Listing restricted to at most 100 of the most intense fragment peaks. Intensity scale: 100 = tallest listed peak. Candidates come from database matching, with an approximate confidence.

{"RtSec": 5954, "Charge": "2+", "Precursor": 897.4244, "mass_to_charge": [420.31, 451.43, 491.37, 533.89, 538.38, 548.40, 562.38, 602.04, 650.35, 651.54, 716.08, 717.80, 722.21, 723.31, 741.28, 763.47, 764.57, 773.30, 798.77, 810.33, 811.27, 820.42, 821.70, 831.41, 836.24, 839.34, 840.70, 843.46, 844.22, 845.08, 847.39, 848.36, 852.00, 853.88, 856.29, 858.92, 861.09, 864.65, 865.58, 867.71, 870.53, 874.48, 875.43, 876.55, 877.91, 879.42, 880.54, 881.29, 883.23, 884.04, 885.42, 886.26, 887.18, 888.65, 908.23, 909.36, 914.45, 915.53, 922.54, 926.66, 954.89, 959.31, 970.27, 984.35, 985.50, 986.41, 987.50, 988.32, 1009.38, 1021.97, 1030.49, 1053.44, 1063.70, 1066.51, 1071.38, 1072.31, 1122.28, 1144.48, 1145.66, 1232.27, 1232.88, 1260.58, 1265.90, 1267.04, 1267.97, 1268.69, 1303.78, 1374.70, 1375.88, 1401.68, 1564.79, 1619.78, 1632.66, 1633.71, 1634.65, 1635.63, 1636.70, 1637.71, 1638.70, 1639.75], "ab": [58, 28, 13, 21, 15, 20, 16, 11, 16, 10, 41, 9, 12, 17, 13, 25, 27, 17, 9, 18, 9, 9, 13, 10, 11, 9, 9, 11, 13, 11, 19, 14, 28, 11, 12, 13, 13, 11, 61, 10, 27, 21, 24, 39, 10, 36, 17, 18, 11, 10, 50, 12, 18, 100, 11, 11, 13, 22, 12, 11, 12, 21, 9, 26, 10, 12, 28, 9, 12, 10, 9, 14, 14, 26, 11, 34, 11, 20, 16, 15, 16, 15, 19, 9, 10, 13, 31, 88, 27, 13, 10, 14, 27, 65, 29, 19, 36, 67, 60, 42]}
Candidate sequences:
  [TMTpro]-DAAC[Carbamidomethyl]YVC[Carbamidomethyl]WAFAR (firm, 99%)
Modified residues: a TMTpro tag on the N-terminus, carbamidomethylation on C4 and carbamidomethylation on C7; Precursor error: -0.4 ppm; Matched intensity: 28%; Bonds covered: 9 of 11; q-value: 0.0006; From protein: Tubulin-specific chaperone D (TBCD, Q9BTW9); Position in protein: 465-476; Organism: Homo sapiens; Residues the ladder does not order: W8-A9, F10-A11
Assigned peaks: 420.31 b1; 491.37 b2; 562.38 b3; 650.35 y5; 722.21 b4; 810.33 y6; 811.27 y6 isotope; 885.42 b5; 886.26 b5 isotope; 888.65 precursor-H2O^2; 984.35 b6; 985.50 b6 isotope; 1072.31 y8; 1144.48 b7; 1145.66 b7 isotope; 1303.78 y10; 1374.70 y11; 1375.88 y11 isotope; 1401.68 b9; 1619.78 b11

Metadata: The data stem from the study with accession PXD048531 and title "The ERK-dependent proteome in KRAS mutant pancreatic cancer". The sample material stems from Homo sapiens. The sample: material: cultured cells; health: pancreatic ductal adenocarcinoma (KRAS mutant); extract: total peptides (global proteome); multiplexed conditions: SCH772984 1 uM vs vehicle (DMSO), 1 h and 24 h; fraction: 15. The digestion used trypsin. The fragmentation method was CID, and the measurements were made on Orbitrap Fusion Lumos. The fragment scans are low resolution (about ±0.5 m/z).